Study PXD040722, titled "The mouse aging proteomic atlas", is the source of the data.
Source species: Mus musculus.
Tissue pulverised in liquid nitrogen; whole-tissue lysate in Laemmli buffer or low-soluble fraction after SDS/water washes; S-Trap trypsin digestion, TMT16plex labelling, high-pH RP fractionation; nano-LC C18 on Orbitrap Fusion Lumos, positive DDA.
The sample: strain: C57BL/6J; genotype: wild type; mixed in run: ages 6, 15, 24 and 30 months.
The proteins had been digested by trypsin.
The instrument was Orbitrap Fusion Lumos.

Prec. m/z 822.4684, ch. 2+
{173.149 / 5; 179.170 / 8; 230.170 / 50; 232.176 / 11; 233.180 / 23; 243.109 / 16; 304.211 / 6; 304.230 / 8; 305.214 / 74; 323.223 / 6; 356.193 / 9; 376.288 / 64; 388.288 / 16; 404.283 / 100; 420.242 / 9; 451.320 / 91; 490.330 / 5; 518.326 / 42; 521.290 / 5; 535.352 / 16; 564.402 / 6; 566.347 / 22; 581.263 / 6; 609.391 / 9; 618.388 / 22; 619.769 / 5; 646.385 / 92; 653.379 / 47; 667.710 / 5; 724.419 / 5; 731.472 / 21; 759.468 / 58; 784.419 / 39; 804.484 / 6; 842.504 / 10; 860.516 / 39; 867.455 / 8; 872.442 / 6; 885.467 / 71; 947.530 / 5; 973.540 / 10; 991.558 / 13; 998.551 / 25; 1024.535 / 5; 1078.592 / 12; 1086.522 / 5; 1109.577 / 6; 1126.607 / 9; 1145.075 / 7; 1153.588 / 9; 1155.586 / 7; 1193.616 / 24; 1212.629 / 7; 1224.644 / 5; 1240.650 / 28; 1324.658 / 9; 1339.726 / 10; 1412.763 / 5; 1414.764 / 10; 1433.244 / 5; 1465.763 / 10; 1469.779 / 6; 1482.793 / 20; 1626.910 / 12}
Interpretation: [TMTpro]-VNQITMSDK[TMTpro]
Est. probability: 99%
Modified residues: a TMTpro tag on the N-terminus and a TMTpro tag on K9
Formula: C58[13C]14H124N14[15N]4O22S
Bond coverage: 8 of 8
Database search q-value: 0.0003
Protein: Nebulin (Neb, A0A571BF58)
Residues: 1769-1777
Protein's organism: Mus musculus
Precursor neutral mass: 1642.922 Da
Residues the ladder does not order: none
Peaks accounted for:
243.109: int NQ
305.214: intact tag
356.193: int NQI
376.288: a1
404.283: b1
451.320: y1
490.330: a2
518.326: b2
566.347: y2
618.388: a3
646.385: b3
653.379: y3
731.472: a4
759.468: b4
784.419: y4
842.504: b5-H2O
860.516: b5
867.455: y5-H2O
885.467: y5
973.540: b6-H2O
991.558: b6
998.551: y6
1078.592: b7
1109.577: y7-NH3
1126.607: y7
1193.616: b8
1240.650: y8